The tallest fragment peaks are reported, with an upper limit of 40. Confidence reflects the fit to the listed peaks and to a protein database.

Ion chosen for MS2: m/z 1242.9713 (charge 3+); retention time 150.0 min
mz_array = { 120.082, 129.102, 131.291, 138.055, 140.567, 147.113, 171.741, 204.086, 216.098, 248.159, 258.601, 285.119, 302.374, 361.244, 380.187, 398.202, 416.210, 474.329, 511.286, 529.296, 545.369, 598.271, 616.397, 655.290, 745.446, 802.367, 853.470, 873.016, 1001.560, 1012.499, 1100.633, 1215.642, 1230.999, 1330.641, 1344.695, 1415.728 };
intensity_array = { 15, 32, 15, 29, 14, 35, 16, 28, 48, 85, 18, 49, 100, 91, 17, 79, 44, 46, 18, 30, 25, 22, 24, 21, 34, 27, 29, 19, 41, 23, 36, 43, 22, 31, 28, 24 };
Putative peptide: NTSILPIEEEGFPLLSAELEEAEDVQQEAALLTK
Assignment confidence: 90%
Mods: none
Precursor mass error: +3.9 ppm
Protein: Multiple PDZ domain protein (Mpdz, Q8VBX6)
Position in protein: 500-533
Protein's organism: Mus musculus
Observed mass: 3725.892 Da
Residues the ladder does not order: N1-T2, S3-I4, P6-F12, P13-E21
Fragment annotation: {"147.113": "y(1)", "248.159": "y(2)", "361.244": "y(3)", "474.329": "y(4)", "545.369": "y(5)", "616.397": "y(6)", "745.446": "y(7)", "1001.560": "y(9)", "1100.633": "y(10)", "1215.642": "y(11)", "1344.695": "y(12)", "1415.728": "y(13)", "216.098": "b(2)", "416.210": "b(4)", "529.296": "b(5)", "1330.641": "b(12)", "129.102": "y(1)-H2O", "285.119": "b(3)-H2O", "398.202": "b(4)-H2O", "511.286": "b(5)-H2O", "598.271": "internal PIEEE", "655.290": "internal PIEEEG", "120.082": "F immonium"}

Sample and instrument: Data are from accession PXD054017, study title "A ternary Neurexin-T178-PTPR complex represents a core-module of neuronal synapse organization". The study's record names Mus musculus and Rattus norvegicus. Recorded for this sample: material: brain membrane fraction; treatment: none (input membranes); method: Q Exactive HF-X, HCD top25. The protein sample was treated with trypsin for digestion. Fragmentation = HCD.